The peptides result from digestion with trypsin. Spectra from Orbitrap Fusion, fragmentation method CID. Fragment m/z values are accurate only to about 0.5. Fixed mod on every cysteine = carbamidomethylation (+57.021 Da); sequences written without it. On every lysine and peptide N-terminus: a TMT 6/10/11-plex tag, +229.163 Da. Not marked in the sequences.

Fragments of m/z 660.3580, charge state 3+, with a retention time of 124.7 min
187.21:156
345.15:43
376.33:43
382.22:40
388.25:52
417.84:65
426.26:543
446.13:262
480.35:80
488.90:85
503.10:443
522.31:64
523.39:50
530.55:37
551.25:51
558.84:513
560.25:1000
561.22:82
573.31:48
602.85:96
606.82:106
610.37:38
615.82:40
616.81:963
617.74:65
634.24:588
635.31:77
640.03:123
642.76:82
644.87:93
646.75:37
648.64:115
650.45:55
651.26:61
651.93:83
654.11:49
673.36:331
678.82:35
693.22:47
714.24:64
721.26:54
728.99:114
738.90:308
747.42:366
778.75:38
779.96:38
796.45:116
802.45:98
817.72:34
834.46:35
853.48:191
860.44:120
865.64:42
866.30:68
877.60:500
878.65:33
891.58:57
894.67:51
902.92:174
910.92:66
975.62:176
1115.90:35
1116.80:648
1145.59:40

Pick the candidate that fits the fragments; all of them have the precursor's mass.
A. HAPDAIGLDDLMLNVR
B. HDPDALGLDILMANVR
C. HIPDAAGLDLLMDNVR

The answer is C. Matched b and y ions: 17 for A, 7 for B and 21 for C.

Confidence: 0.99
Assigned peaks: {"388.25": "y3", "634.24": "y5", "747.42": "y6", "860.44": "y7", "975.62": "y8", "1145.59": "y10", "573.31": "y10++", "480.35": "b2", "382.22": "b5++", "834.46": "b6", "417.84": "b6++", "891.58": "b7", "446.13": "b7++", "560.25": "b9++", "616.81": "b10++", "673.36": "b11++", "738.90": "b12++", "796.45": "b13++", "853.48": "b14++", "902.92": "b15++", "503.10": "y4 or b8++", "635.31": "y5 13C"}